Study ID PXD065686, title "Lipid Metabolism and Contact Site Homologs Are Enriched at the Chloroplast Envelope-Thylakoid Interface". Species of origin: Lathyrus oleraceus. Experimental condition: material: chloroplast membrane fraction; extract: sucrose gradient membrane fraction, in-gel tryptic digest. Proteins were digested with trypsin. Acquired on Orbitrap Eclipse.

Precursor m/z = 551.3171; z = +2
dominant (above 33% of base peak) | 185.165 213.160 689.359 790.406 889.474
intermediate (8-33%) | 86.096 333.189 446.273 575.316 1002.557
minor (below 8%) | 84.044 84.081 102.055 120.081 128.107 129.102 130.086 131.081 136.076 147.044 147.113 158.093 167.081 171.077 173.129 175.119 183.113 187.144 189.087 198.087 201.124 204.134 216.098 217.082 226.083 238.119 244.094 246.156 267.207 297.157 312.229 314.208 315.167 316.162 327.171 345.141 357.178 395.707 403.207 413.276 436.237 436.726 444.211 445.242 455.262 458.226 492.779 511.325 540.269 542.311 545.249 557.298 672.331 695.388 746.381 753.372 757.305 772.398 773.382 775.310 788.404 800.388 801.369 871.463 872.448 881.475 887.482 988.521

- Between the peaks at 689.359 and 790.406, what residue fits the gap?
  Observed 101.047, residue mass 101.048, matched to threonine (T).

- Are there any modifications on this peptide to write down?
  None to report.

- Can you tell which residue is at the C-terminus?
  Residue: arginine (R).

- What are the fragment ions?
  - imm. E-H2O, 84.044
- imm. L/I, 86.096
- imm. E, 102.055
- y1-NH3, 158.093
- int VT-CO, 173.129
- y1, 175.119
- int VT-H2O, 183.113
- a2, 185.165
- int TN-H2O, 198.087
- int VT, 201.124
- b2, 213.160
- int TN, 216.098
- int NE-H2O, 226.083
- int NE, 244.094
- y2, 246.156
- int VTN-H2O, 297.157
- b3, 312.229
- int LVT, 314.208
- int VTN, 315.167
- y3-NH3, 316.162
- y3, 333.189
- int TNE, 345.141
- int NEL, 357.178
- y7^2, 395.707
- b4, 413.276
- y8-H2O^2, 436.237
- y8-NH3^2, 436.726
- int VTNE, 444.211
- y8^2, 445.242
- y4, 446.273
- int TNEL, 458.226
- y9-H2O^2, 492.779
- parent-H2O^2, 542.311
- y5, 575.316
- y6-NH3, 672.331
- y6, 689.359
- y7-H2O, 772.398
- y7-NH3, 773.382
- y7, 790.406
- y8-H2O, 871.463
- y8-NH3, 872.448
- y8, 889.474
- y9, 1002.557

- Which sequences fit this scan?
  VLVTNELSAR
Confidence: very high, 99%

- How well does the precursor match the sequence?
  Error in ppm: +0.6 (calculated m/z 551.3168).